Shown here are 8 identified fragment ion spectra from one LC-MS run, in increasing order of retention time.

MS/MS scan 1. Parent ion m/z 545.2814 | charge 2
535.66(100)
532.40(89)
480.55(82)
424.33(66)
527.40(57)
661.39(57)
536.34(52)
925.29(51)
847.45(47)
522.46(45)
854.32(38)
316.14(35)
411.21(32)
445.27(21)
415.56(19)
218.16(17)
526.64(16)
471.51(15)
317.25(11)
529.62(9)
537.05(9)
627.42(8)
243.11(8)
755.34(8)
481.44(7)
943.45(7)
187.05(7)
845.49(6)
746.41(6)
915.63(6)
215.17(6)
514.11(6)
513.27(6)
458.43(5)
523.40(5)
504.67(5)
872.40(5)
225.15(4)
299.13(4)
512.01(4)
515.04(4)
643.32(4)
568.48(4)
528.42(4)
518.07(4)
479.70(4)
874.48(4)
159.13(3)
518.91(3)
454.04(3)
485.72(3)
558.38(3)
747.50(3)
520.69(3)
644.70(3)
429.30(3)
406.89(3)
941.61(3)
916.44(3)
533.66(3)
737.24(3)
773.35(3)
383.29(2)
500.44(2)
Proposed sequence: ELWESQVAK, 99%
Error: -1.8 ppm
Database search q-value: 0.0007
Fragment matches:
535.66(100) ?
532.40(89) y5
480.55(82) ?
424.33(66) y7²⁺
527.40(57) ?
661.39(57) y6
536.34(52) precursor-H2O²⁺
925.29(51) ?
847.45(47) y7
522.46(45) ?
854.32(38) ?
316.14(35) ?
411.21(32) b3-H2O
445.27(21) y4
415.56(19) ?
218.16(17) y2
526.64(16) ?
471.51(15) ?
317.25(11) y3
529.62(9) ?
537.05(9) precursor-NH3²⁺
627.42(8) ?
243.11(8) b2
755.34(8) b6-H2O
481.44(7) ?
943.45(7) b8
187.05(7) ?
845.49(6) ?
746.41(6) ?
915.63(6) ?
215.17(6) a2
514.11(6) ?
513.27(6) ?
458.43(5) ?
523.40(5) ?
504.67(5) ?
872.40(5) b7
225.15(4) b2-H2O
299.13(4) ?
512.01(4) ?
515.04(4) ?
643.32(4) y6-H2O
568.48(4) ?
528.42(4) ?
518.07(4) ?
479.70(4) ?
874.48(4) ?
159.13(3) Imm-W
518.91(3) ?
454.04(3) ?
485.72(3) ?
558.38(3) b4
747.50(3) ?
520.69(3) ?
644.70(3) ?
429.30(3) b3
406.89(3) ?
941.61(3) ?
916.44(3) ?
533.66(3) ?
737.24(3) ?
773.35(3) b6
383.29(2) ?
500.44(2) ?

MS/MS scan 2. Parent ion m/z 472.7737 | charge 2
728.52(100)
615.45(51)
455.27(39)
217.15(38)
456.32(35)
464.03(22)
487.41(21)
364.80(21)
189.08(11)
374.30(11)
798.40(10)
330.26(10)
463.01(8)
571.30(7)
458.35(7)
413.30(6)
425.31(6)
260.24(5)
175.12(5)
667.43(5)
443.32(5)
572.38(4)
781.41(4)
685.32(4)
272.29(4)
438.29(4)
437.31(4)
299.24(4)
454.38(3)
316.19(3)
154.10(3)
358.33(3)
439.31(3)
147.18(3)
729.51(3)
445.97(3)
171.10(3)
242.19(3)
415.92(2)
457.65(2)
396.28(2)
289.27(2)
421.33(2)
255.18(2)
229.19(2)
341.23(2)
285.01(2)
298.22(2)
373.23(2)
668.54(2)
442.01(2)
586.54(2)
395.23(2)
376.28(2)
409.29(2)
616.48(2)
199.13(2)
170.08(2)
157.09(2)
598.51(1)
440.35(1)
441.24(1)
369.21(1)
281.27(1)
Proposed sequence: SEIQLNIK, 99%
Error: -1.1 ppm
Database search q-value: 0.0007
Fragment matches:
728.52(100) y6
615.45(51) y5
455.27(39) ?
217.15(38) b2
456.32(35) ?
464.03(22) precursor-H2O²⁺
487.41(21) y4
364.80(21) y6²⁺
189.08(11) a2
374.30(11) y3
798.40(10) b7
330.26(10) b3
463.01(8) ?
571.30(7) b5
458.35(7) b4
413.30(6) ?
425.31(6) ?
260.24(5) y2
175.12(5) ?
667.43(5) b6-H2O
443.32(5) ?
572.38(4) ?
781.41(4) b7-NH3
685.32(4) b6
272.29(4) ?
438.29(4) ?
437.31(4) ?
299.24(4) ?
454.38(3) ?
316.19(3) ?
154.10(3) ?
358.33(3) ?
439.31(3) ?
147.18(3) y1
729.51(3) y6 M+1
445.97(3) ?
171.10(3) ?
242.19(3) y2-H2O
415.92(2) ?
457.65(2) ?
396.28(2) ?
289.27(2) ?
421.33(2) ?
255.18(2) ?
229.19(2) ?
341.23(2) ?
285.01(2) ?
298.22(2) ?
373.23(2) ?
668.54(2) b6-H2O M+1
442.01(2) ?
586.54(2) ?
395.23(2) ?
376.28(2) ?
409.29(2) ?
616.48(2) y5 M+1
199.13(2) ?
170.08(2) ?
157.09(2) ?
598.51(1) ?
440.35(1) ?
441.24(1) ?
369.21(1) ?
281.27(1) ?

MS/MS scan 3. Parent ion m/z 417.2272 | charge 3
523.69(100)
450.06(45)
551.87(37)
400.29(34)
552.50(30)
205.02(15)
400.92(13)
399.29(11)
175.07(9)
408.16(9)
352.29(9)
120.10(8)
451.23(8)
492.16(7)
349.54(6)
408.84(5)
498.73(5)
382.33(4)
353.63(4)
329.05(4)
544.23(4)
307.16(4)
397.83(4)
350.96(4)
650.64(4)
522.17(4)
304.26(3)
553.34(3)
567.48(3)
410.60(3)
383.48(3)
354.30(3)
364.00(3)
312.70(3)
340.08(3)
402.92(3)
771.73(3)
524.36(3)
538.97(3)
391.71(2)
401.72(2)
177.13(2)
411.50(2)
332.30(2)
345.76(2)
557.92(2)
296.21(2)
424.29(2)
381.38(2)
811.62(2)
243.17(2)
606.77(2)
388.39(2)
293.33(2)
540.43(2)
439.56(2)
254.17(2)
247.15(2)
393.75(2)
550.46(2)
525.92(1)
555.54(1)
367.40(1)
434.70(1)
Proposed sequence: FGFVVRPDANK, 99%
Error: -1.4 ppm
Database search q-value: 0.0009
Fragment matches:
523.69(100) y9²⁺
450.06(45) y8²⁺
551.87(37) y10²⁺
400.29(34) y7²⁺
552.50(30) b10²⁺
205.02(15) b2
400.92(13) ?
399.29(11) ?
175.07(9) ?
408.16(9) ?
352.29(9) b3
120.10(8) Imm-F
451.23(8) ?
492.16(7) ?
349.54(6) ?
408.84(5) ?
498.73(5) ?
382.33(4) ?
353.63(4) ?
329.05(4) ?
544.23(4) y5
307.16(4) ?
397.83(4) ?
350.96(4) y6²⁺
650.64(4) ?
522.17(4) ?
304.26(3) ?
553.34(3) ?
567.48(3) ?
410.60(3) ?
383.48(3) ?
354.30(3) ?
364.00(3) ?
312.70(3) ?
340.08(3) ?
402.92(3) ?
771.73(3) ?
524.36(3) ?
538.97(3) ?
391.71(2) ?
401.72(2) ?
177.13(2) a2
411.50(2) ?
332.30(2) y3
345.76(2) ?
557.92(2) ?
296.21(2) ?
424.29(2) ?
381.38(2) ?
811.62(2) ?
243.17(2) ?
606.77(2) ?
388.39(2) ?
293.33(2) ?
540.43(2) ?
439.56(2) ?
254.17(2) ?
247.15(2) ?
393.75(2) ?
550.46(2) ?
525.92(1) ?
555.54(1) ?
367.40(1) ?
434.70(1) ?

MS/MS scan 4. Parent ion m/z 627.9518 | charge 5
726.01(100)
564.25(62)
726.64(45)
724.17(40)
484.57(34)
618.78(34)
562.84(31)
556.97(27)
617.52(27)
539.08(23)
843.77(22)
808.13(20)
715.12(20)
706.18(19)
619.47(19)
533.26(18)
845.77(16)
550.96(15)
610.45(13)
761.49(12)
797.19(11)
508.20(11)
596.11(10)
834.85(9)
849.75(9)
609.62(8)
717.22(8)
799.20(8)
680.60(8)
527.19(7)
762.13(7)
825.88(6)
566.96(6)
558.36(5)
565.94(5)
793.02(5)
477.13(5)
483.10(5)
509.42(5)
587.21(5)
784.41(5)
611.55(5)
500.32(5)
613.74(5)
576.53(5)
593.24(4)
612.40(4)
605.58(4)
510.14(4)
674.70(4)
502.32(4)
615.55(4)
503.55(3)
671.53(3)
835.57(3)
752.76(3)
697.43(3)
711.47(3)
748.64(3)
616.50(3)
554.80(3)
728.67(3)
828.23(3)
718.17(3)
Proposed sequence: TAPKPAVVRPMPNSPAAPTTPVVKPAAPSTGK, 90%
Error: -1.5 ppm
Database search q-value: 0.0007
Fragment matches:
726.01(100) y15²⁺
564.25(62) y18³⁺
726.64(45) ?
724.17(40) b14²⁺
484.57(34) ?
618.78(34) ?
562.84(31) b17³⁺
556.97(27) ?
617.52(27) ?
539.08(23) ?
843.77(22) b17²⁺
808.13(20) b16²⁺
715.12(20) ?
706.18(19) ?
619.47(19) ?
533.26(18) ?
845.77(16) y18²⁺
550.96(15) ?
610.45(13) ?
761.49(12) y16²⁺
797.19(11) y17²⁺
508.20(11) y16³⁺
596.11(10) ?
834.85(9) ?
849.75(9) ?
609.62(8) ?
717.22(8) ?
799.20(8) ?
680.60(8) ?
527.19(7) ?
762.13(7) ?
825.88(6) ?
566.96(6) ?
558.36(5) ?
565.94(5) ?
793.02(5) ?
477.13(5) ?
483.10(5) ?
509.42(5) ?
587.21(5) ?
784.41(5) ?
611.55(5) ?
500.32(5) ?
613.74(5) ?
576.53(5) ?
593.24(4) ?
612.40(4) ?
605.58(4) ?
510.14(4) ?
674.70(4) ?
502.32(4) ?
615.55(4) ?
503.55(3) ?
671.53(3) ?
835.57(3) ?
752.76(3) ?
697.43(3) ?
711.47(3) ?
748.64(3) ?
616.50(3) ?
554.80(3) ?
728.67(3) ?
828.23(3) ?
718.17(3) ?

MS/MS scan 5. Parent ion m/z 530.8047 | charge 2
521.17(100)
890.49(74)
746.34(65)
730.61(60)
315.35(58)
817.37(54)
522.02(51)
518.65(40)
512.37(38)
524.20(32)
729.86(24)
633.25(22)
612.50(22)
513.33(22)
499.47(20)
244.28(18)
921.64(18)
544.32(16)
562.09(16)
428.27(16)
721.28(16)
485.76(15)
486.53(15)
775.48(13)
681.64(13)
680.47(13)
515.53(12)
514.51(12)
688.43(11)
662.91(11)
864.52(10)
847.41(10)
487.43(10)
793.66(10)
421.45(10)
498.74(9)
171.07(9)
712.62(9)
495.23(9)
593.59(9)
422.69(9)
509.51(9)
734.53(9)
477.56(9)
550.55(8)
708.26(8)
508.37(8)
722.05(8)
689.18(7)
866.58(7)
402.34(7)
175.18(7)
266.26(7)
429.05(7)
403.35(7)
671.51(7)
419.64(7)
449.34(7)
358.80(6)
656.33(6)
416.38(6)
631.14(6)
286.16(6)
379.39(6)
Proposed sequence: AVDYIALAPK, 99%
Error: -1.5 ppm
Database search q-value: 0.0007
Fragment matches:
521.17(100) ?
890.49(74) y8
746.34(65) b7
730.61(60) ?
315.35(58) y3
817.37(54) b8
522.02(51) ?
518.65(40) ?
512.37(38) ?
524.20(32) ?
729.86(24) ?
633.25(22) b6
612.50(22) y6
513.33(22) ?
499.47(20) y5
244.28(18) y2
921.64(18) ?
544.32(16) b5-H2O
562.09(16) b5
428.27(16) y4
721.28(16) ?
485.76(15) ?
486.53(15) ?
775.48(13) y7
681.64(13) ?
680.47(13) ?
515.53(12) ?
514.51(12) ?
688.43(11) ?
662.91(11) ?
864.52(10) ?
847.41(10) ?
487.43(10) ?
793.66(10) ?
421.45(10) ?
498.74(9) ?
171.07(9) b2
712.62(9) ?
495.23(9) y9²⁺
593.59(9) ?
422.69(9) ?
509.51(9) ?
734.53(9) ?
477.56(9) ?
550.55(8) ?
708.26(8) ?
508.37(8) ?
722.05(8) ?
689.18(7) ?
866.58(7) ?
402.34(7) ?
175.18(7) ?
266.26(7) ?
429.05(7) ?
403.35(7) ?
671.51(7) ?
419.64(7) ?
449.34(7) b4
358.80(6) ?
656.33(6) ?
416.38(6) ?
631.14(6) ?
286.16(6) b3
379.39(6) ?

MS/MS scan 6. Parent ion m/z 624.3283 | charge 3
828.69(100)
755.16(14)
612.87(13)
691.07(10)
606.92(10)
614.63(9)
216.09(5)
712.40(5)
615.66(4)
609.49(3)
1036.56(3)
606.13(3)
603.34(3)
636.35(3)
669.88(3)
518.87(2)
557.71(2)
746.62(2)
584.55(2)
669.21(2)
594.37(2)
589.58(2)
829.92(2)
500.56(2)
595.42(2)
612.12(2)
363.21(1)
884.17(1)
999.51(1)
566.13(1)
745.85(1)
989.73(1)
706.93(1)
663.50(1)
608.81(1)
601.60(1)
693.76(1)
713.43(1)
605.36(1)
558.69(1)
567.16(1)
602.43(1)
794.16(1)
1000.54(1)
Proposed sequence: SQFQYSSTMQVPVLKK, 90%
Error: -1.5 ppm
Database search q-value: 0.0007
Fragment matches:
828.69(100) y14²⁺
755.16(14) y13²⁺
612.87(13) ?
691.07(10) y12²⁺
606.92(10) ?
614.63(9) ?
216.09(5) b2
712.40(5) ?
615.66(4) ?
609.49(3) y11²⁺
1036.56(3) ?
606.13(3) ?
603.34(3) ?
636.35(3) b5-H2O
669.88(3) ?
518.87(2) ?
557.71(2) ?
746.62(2) ?
584.55(2) y5
669.21(2) ?
594.37(2) ?
589.58(2) ?
829.92(2) ?
500.56(2) ?
595.42(2) ?
612.12(2) ?
363.21(1) ?
884.17(1) ?
999.51(1) ?
566.13(1) ?
745.85(1) ?
989.73(1) ?
706.93(1) ?
663.50(1) ?
608.81(1) ?
601.60(1) ?
693.76(1) ?
713.43(1) ?
605.36(1) ?
558.69(1) ?
567.16(1) ?
602.43(1) ?
794.16(1) ?
1000.54(1) ?

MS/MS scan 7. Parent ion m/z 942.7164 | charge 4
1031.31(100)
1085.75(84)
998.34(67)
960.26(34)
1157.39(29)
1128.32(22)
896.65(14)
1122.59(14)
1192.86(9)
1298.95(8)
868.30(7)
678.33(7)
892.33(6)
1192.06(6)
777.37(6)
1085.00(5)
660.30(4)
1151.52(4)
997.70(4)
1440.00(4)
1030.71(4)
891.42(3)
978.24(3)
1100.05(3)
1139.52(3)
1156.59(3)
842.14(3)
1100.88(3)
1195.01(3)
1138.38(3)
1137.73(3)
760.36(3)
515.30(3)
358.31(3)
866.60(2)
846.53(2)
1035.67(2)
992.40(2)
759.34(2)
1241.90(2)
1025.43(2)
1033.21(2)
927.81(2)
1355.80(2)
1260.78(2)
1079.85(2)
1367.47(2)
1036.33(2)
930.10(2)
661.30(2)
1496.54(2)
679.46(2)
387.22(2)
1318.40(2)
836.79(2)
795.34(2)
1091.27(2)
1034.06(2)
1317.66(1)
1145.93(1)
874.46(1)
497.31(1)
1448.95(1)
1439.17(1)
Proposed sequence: GELSQYVNPAINVAIEDGHVTLTENEKEMIDNPK, 90%
Error: +0.1 ppm
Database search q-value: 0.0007
Fragment matches:
1031.31(100) y28³⁺
1085.75(84) ?
998.34(67) ?
960.26(34) y26³⁺
1157.39(29) y31³⁺
1128.32(22) y30³⁺
896.65(14) ?
1122.59(14) ?
1192.86(9) ?
1298.95(8) y23²⁺
868.30(7) ?
678.33(7) b6
892.33(6) ?
1192.06(6) y21²⁺
777.37(6) b7
1085.00(5) ?
660.30(4) b6-H2O
1151.52(4) ?
997.70(4) ?
1440.00(4) ?
1030.71(4) ?
891.42(3) b8
978.24(3) y17²⁺
1100.05(3) y19²⁺
1139.52(3) ?
1156.59(3) y20²⁺
842.14(3) ?
1100.88(3) ?
1195.01(3) ?
1138.38(3) ?
1137.73(3) ?
760.36(3) b7-NH3
515.30(3) b5
358.31(3) y3
866.60(2) ?
846.53(2) y7
1035.67(2) y18²⁺
992.40(2) ?
759.34(2) b7-H2O
1241.90(2) y22²⁺
1025.43(2) ?
1033.21(2) ?
927.81(2) ?
1355.80(2) ?
1260.78(2) ?
1079.85(2) ?
1367.47(2) ?
1036.33(2) ?
930.10(2) ?
661.30(2) b6-H2O M+1
1496.54(2) ?
679.46(2) b6 M+1
387.22(2) ?
1318.40(2) ?
836.79(2) ?
795.34(2) ?
1091.27(2) ?
1034.06(2) ?
1317.66(1) ?
1145.93(1) ?
874.46(1) ?
497.31(1) ?
1448.95(1) ?
1439.17(1) ?

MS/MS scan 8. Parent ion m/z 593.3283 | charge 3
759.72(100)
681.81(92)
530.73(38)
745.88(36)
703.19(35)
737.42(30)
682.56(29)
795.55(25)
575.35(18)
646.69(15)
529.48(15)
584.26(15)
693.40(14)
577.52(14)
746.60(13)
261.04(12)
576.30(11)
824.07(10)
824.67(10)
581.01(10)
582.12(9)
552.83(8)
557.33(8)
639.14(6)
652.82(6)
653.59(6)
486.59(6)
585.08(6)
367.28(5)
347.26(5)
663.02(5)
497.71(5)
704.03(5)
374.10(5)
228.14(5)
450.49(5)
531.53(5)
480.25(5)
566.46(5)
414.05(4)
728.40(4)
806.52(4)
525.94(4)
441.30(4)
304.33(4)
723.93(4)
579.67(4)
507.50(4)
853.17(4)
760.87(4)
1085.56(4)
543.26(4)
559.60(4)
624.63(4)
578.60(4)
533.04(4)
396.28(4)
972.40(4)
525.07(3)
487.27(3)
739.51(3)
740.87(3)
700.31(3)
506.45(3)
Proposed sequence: MEIILKEDIVNLGYK, 99%
Error: -3.6 ppm
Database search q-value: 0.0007
Fragment matches:
759.72(100) y13²⁺
681.81(92) ?
530.73(38) ?
745.88(36) ?
703.19(35) y12²⁺
737.42(30) ?
682.56(29) ?
795.55(25) ?
575.35(18) ?
646.69(15) y11²⁺
529.48(15) ?
584.26(15) b10-H2O²⁺ or b10-NH3²⁺
693.40(14) y6
577.52(14) ?
746.60(13) ?
261.04(12) b2
576.30(11) ?
824.07(10) y14²⁺
824.67(10) ?
581.01(10) y10-H2O²⁺
582.12(9) ?
552.83(8) ?
557.33(8) ?
639.14(6) ?
652.82(6) ?
653.59(6) ?
486.59(6) ?
585.08(6) ?
367.28(5) y3
347.26(5) ?
663.02(5) ?
497.71(5) ?
704.03(5) ?
374.10(5) b3
228.14(5) ?
450.49(5) ?
531.53(5) ?
480.25(5) y4
566.46(5) ?
414.05(4) ?
728.40(4) b6
806.52(4) y7
525.94(4) y9²⁺
441.30(4) ?
304.33(4) ?
723.93(4) ?
579.67(4) ?
507.50(4) ?
853.17(4) ?
760.87(4) ?
1085.56(4) b9
543.26(4) b9²⁺
559.60(4) ?
624.63(4) ?
578.60(4) ?
533.04(4) ?
396.28(4) ?
972.40(4) b8
525.07(3) ?
487.27(3) b4
739.51(3) ?
740.87(3) ?
700.31(3) ?
506.45(3) ?

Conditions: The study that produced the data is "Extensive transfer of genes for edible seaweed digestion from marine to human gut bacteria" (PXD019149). The sample was taken from Bacteroides thetaiotaomicron. Cells harvested in mid-exponential phase; soluble proteome by sonication, then SDS-PAGE with 10 gel slices and trypsin digestion; nano-UPLC C18 reversed-phase on LTQ-Orbitrap. Experimental condition: strain: 3731. Protease: trypsin. Fragment spectra were generated by CID and measured on LTQ Orbitrap Classic. MS2 resolution: low (0.5 m/z tolerance).